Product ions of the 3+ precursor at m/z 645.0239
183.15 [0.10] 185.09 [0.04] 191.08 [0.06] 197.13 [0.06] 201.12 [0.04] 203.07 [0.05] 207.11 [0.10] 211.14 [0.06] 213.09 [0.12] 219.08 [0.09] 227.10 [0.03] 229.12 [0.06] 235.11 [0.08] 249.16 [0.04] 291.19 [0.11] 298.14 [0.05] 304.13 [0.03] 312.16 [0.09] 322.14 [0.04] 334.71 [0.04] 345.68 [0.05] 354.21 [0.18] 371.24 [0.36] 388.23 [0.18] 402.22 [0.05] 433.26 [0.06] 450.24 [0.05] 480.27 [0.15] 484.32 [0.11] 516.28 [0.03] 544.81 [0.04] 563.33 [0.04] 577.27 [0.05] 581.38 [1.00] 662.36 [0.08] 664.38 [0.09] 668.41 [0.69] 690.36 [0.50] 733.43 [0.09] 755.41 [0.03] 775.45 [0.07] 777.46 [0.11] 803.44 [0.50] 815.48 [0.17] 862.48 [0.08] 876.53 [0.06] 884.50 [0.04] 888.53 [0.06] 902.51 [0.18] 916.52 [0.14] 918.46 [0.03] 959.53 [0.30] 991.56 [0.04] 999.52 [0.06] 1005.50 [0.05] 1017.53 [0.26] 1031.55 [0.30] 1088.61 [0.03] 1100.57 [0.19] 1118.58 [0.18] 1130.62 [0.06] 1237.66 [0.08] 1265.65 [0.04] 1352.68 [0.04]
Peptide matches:
1. LYRQEIIDSFSPLPVR	99%
PTMs: none | Molecular formula: C89H141N23O25 | Calculated monoisotopic mass: 1932.0469 Da | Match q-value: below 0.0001 | Source protein: arsenite-transporting ATPase (CT2070, Q8KAT5) | Residues: 268-283 | Species: Chlorobaculum tepidum | Order not shown by the fragments: L1-R3, Q4-E5, P14-R16
Peak labels: 183.15 is int. PL-CO, 185.09 is int. SP, 197.13 is int. PV, 201.12 is int. ID-CO, 203.07 is int. DS, 207.11 is int. SF-CO, 211.14 is int. PL, 229.12 is int. ID, 235.11 is int. SF, 249.16 is a2, 291.19 is y5^2+, 304.13 is int. SFS-H2O, 322.14 is int. SFS, 334.71 is y6^2+, 345.68 is b5^2+, 354.21 is y3-NH3, 371.24 is y3, 402.22 is b6^2+, 433.26 is b3, 484.32 is y4, 516.28 is b8^2+, 577.27 is int. YRQE, 581.38 is y5, 662.36 is a5, 668.41 is y6, 690.36 is b5, 775.45 is a6, 803.44 is b6, 815.48 is y7, 884.50 is y8-H2O, 888.53 is a7, 902.51 is y8, 916.52 is b7, 999.52 is y9-H2O, 1017.53 is y9, 1031.55 is b8, 1100.57 is b9-H2O, 1118.58 is b9, 1130.62 is y10, 1237.66 is a10, 1265.65 is b10, 1352.68 is b11

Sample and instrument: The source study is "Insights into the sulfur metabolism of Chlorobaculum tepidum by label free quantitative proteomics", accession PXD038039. The biological material was derived from Chlorobaculum tepidum TLS. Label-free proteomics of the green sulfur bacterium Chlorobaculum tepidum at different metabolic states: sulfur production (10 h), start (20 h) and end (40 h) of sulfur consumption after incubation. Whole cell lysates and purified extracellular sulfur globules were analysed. Sample details: material: whole cell lysate; time: 40 hours post incubation. The sample was digested using trypsin. The method of fragmentation was HCD.